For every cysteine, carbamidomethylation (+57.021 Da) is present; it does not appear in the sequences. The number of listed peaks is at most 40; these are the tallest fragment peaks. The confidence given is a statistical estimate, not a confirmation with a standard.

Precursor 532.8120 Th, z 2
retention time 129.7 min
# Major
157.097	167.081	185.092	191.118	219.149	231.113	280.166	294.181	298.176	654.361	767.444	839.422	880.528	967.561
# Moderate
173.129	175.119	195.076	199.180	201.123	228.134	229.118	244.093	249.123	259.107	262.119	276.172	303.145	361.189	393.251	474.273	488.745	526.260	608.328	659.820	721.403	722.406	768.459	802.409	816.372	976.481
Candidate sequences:
- PSLIGGFVFK (99%)
PTMs: none; Monoisotopic mass: 1063.6066 Da; Error: +2.7 ppm; Backbone bonds with an ion: 6 of 9; From protein: ATP synthase subunit delta (atpH, O67527); Organism: Aquifex aeolicus; Observed mass: 1063.609 Da; Termini: one end was not made by the enzyme
Fragment ions: a2 = 157.097, b2-H2O = 167.081, int SL-CO = 173.129, b2 = 185.092, int SL = 201.123, int IGG = 228.134, int GGF = 262.119, y2-H2O = 276.172, b3-H2O = 280.166, y2 = 294.181, b3 = 298.176, int GGFV = 361.189, y3 = 393.251, y6 = 654.361, y7 = 767.444, y8 = 880.528, y9 = 967.561

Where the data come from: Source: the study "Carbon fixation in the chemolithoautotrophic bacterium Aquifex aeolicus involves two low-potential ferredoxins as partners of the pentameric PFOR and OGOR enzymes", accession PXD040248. The biological source of the sample is Aquifex aeolicus. Sample details: strain: VF5; material: cells; medium: SME mineral medium with thiosulfate under H2/CO2; time: late exponential phase; extract: total protein extract (5% SDS), S-Trap digestion. Protease: trypsin. Spectra from Q Exactive, fragmentation method HCD.